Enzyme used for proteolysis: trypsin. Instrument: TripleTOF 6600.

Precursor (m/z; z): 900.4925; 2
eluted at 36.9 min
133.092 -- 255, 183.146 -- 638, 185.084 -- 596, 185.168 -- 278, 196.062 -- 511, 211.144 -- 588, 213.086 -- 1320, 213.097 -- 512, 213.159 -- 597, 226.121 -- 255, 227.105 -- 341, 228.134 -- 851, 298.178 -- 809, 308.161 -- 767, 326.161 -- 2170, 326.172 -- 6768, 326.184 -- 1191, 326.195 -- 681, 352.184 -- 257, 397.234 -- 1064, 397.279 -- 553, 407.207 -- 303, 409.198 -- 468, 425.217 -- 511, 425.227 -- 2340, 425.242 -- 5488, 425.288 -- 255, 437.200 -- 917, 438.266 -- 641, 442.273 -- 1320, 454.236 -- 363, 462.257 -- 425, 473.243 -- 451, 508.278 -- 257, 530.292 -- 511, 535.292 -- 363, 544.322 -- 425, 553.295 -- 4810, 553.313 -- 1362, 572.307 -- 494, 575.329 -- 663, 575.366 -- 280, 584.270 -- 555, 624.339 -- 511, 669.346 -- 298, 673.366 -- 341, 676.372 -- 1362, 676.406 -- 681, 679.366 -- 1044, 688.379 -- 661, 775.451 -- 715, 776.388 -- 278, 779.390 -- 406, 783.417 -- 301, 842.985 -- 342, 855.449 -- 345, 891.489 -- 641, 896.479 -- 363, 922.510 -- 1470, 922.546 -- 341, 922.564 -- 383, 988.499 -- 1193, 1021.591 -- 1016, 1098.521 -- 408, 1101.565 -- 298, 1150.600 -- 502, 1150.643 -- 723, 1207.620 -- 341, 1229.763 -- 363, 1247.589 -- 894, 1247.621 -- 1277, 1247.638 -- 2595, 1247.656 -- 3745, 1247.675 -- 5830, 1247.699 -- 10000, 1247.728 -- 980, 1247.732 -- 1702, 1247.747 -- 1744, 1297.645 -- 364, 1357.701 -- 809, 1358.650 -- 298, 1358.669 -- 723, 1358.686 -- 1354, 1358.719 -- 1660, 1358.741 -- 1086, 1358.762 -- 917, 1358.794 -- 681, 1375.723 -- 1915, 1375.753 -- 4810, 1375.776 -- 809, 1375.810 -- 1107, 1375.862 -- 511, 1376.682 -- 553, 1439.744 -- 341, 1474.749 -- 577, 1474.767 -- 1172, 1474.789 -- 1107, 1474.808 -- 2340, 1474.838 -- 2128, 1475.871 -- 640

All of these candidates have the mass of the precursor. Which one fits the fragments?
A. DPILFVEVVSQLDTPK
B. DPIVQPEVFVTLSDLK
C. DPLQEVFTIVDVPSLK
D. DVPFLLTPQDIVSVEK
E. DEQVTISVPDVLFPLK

The answer is B, DPIVQPEVFVTLSDLK. Matches among the b and y ions: 4 for A, 18 for B, 5 for C, 3 for D and 1 for E.

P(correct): 0.99
Peaks accounted for: 462.257: y4, 575.329: y5, 676.372: y6, 775.451: y7, 922.510: y8, 1021.591: y9, 1150.643: y10, 1247.699: y11, 624.339: y11^2, 1375.753: y12, 688.379: y12^2, 1474.808: y13, 842.985: y15^2, 213.086: b2, 326.172: b3, 425.242: b4, 553.295: b5, 779.390: b7, 1357.701: y12-H2O, 1358.719: y12-NH3, 679.366: y12-H2O^2, 308.161: b3-H2O, 535.292: b5-H2O, 1207.620: b11-H2O, 298.178: a3, 891.489: p-H2O^2, 183.146: internal PI-CO, 185.168: internal IV-CO, 211.144: internal PI, 213.159: internal IV, 226.121: internal QP, 227.105: internal PE, 228.134: internal VQ, 438.266: internal PIVQ, 473.243: internal PEVF, 572.307: internal PEVFV